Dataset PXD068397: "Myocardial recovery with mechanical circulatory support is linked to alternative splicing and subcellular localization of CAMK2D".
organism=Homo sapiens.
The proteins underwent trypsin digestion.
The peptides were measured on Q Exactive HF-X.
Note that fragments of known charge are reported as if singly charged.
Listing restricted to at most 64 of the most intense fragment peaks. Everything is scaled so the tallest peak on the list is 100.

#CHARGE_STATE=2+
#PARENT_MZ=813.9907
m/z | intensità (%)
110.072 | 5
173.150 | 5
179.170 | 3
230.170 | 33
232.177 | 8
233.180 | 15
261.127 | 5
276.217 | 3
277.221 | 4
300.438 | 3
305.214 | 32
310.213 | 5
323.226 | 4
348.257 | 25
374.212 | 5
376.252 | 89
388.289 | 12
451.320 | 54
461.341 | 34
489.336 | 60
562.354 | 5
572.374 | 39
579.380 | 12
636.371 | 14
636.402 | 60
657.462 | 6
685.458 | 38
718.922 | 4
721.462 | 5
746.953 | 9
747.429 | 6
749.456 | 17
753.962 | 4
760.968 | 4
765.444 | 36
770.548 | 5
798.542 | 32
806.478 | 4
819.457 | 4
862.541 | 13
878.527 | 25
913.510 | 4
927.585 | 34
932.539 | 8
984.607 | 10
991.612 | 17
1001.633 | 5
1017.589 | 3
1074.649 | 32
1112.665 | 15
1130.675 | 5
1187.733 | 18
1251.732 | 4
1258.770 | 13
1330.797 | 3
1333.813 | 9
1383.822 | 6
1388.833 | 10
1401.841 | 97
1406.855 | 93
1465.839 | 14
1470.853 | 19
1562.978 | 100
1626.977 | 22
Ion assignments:
m/z 451.320: y1
m/z 579.380: y2
m/z 636.402: y3
m/z 765.444: y4
m/z 878.527: y5
m/z 991.612: y6
m/z 1251.732: y8
m/z 376.252: b1
m/z 489.336: b2
m/z 636.371: b3
m/z 749.456: b4
m/z 862.541: b5
m/z 562.354: y2-17
m/z 747.429: y4-18
m/z 1074.649: y7-64
m/z 1187.733: y8-64
m/z 572.374: b3-64
m/z 685.458: b4-64
m/z 798.542: b5-64
m/z 927.585: b6-64
m/z 984.607: b7-64
m/z 1112.665: b8-64
m/z 348.257: a1
m/z 461.341: a2
m/z 721.462: a4
m/z 1626.977: p
m/z 374.212: internal IM[Oxidation]L
m/z 305.214: whole tag
Sequence: [TMTpro]-AIM[Oxidation]LLEGQK[TMTpro]
Certainty: 99%
Modified residues: a TMTpro tag on the N-terminus, oxidation on M3 and a TMTpro tag on K9
Calculated mass: 1625.9672 Da
Explained intensity: 59%
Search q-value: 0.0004
Protein match: Epimerase family protein SDR39U1 (SDR39U1, Q9NRG7)
Position in protein: 258-266
Order taken from the database: none